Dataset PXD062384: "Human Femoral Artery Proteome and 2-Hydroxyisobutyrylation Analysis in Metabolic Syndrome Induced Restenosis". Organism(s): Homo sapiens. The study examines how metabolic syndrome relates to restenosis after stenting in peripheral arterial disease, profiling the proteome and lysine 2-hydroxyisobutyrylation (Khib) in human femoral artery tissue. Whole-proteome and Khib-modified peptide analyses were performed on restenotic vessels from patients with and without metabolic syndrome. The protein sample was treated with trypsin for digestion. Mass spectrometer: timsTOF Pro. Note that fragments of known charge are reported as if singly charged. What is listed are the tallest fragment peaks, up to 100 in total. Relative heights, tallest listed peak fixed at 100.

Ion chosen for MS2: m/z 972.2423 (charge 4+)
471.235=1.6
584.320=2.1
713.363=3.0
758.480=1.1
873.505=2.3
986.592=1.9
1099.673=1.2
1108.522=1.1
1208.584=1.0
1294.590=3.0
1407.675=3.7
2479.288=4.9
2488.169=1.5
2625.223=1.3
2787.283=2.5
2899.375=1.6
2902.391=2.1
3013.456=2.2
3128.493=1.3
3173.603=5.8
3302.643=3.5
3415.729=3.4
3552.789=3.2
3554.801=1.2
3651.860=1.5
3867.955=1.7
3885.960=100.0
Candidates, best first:
1. SFVHLEPMSHELPC[+57.0215]GHTQTVQAHYILN[+0.9840]GGTLLGLK - 90%
PTMs: carbamidomethylation on C14 and deamidation on N27; Elemental formula: C173H269N47O51S2; Precursor error: +1.5 ppm; Explained intensity: 93%; Bonds covered: 11 of 34; Protein match: Alpha-2-macroglobulin (A2M, P01023); Organism: Homo sapiens; Measured neutral mass: 3884.940 Da; Order not shown by the fragments: S1-F2, P7-E11, P13-Y24, G28-K35
Peak annotations:
m/z 471.235: b4
m/z 584.320: b5
m/z 713.363: b6
m/z 758.480: y8
m/z 873.505: y9
m/z 986.592: y10
m/z 1099.673: y11
m/z 1294.590: b11
m/z 1407.675: b12
m/z 2479.288: y23
m/z 2787.283: b24
m/z 3013.456: b26
m/z 3128.493: b27
m/z 3173.603: y29
m/z 3302.643: y30
m/z 3415.729: y31
m/z 3552.789: y32
m/z 3651.860: y33
m/z 3885.960: parent